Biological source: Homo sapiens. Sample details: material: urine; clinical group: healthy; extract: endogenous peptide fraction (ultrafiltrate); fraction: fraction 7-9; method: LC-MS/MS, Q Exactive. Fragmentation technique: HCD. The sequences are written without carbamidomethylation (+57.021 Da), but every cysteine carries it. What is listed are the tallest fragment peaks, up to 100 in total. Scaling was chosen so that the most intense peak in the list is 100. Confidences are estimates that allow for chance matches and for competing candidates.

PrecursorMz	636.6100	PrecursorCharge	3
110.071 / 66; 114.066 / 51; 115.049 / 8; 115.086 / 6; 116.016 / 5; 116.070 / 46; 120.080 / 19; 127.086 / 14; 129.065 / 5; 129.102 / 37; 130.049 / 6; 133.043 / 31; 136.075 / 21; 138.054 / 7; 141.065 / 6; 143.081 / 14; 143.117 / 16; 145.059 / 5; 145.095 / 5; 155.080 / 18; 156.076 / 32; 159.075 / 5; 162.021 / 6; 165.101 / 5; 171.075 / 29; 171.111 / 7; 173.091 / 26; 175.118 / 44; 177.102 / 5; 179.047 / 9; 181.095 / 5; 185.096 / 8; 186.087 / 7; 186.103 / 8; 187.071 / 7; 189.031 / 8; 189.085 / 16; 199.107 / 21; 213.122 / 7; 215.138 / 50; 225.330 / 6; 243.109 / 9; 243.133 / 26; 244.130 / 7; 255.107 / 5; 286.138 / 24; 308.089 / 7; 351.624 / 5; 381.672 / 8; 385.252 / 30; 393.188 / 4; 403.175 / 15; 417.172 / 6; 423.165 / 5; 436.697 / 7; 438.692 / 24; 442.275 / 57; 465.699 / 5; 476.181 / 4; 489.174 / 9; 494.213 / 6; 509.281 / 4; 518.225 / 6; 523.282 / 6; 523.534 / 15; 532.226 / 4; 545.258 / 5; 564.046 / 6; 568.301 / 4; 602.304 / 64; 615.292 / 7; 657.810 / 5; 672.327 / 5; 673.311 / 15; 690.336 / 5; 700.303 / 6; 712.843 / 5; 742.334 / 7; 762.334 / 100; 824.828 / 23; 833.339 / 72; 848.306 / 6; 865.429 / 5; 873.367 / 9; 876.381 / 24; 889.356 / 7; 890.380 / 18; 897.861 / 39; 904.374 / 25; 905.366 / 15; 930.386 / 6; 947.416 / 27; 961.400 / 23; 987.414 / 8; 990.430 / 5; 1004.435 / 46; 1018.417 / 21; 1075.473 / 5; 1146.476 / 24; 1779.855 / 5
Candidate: LECRGGCAGGQCCGPLR
Conf.: 99%
Could also be: none close
PTMs: only the fixed ones
Intensity explained: 52%
Bonds covered: 12 of 16
Protein: Slit homolog 2 protein (SLIT2, O94813)
Position in protein: 1480-1496
Order not fixed by the main ion series: C3-G6, P15-L16
Fragment matches:
ion	m/z
internal-GG	115.049
internal-GP-CO	127.086
internal-AG	129.065
imm(C(cam))	133.043
internal-GP	155.080
y1	175.118
internal-GQ	186.087
a2	215.138
internal-GGQ	243.109
b2	243.133
y6²⁺	381.672
y3	385.252
b7²⁺	417.172
y4	442.275
y8-NH3²⁺	465.699
y9-NH3²⁺	494.213
y5	602.304
b6	673.311
y6	762.334
y15-NH3²⁺	824.828
b7	833.339
y7-NH3	873.367
a8	876.381
y16-NH3²⁺	889.356
y16²⁺	897.861
b8	904.374
y8-NH3	930.386
y8	947.416
b9	961.400
y9-NH3	987.414
y9	1004.435
b10	1018.417
y10	1075.473
b11	1146.476